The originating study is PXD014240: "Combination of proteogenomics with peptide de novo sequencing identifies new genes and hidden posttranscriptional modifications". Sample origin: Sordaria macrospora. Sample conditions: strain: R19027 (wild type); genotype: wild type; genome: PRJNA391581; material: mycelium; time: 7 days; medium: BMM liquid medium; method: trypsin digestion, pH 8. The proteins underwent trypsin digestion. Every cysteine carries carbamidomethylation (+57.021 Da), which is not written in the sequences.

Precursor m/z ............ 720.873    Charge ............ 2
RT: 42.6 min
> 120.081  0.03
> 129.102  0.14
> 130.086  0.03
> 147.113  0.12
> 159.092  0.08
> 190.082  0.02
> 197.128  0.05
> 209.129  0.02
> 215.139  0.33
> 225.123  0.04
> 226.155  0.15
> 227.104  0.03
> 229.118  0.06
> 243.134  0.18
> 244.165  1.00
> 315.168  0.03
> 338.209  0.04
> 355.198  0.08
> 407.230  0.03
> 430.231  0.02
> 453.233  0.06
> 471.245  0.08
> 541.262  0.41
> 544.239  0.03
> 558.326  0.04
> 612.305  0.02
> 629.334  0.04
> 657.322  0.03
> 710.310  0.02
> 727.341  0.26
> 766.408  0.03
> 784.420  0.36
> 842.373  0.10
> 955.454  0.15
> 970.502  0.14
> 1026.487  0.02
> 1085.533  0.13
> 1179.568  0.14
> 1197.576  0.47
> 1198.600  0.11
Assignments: 147.113 y1, 244.165 y2, 430.231 y4, 558.326 y5, 784.420 y7, 970.502 y8, 1085.533 y9, 1198.600 y10, 243.134 b2, 471.245 b4, 657.322 b5, 1197.576 b10, 129.102 y1-H2O, 130.086 y1-NH3, 226.155 y2-H2O, 766.408 y7-H2O, 225.123 b2-H2O, 338.209 b3-H2O, 453.233 b4-H2O, 1179.568 b10-H2O, 215.139 a2, 629.334 a5, 227.104 internal PE, 229.118 internal LD, 315.168 internal KAD, 355.198 internal PEK, 541.262 internal PEKAD, 159.092 Imm-W
Potential peptides: {"EILDWPEKADPK": "firm, 99%"}
Mods: none; Elemental formula: C66H101N15O21; Intensity explained: 85%; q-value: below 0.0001; Species: Sordaria macrospora; Observed mass: 1439.731 Da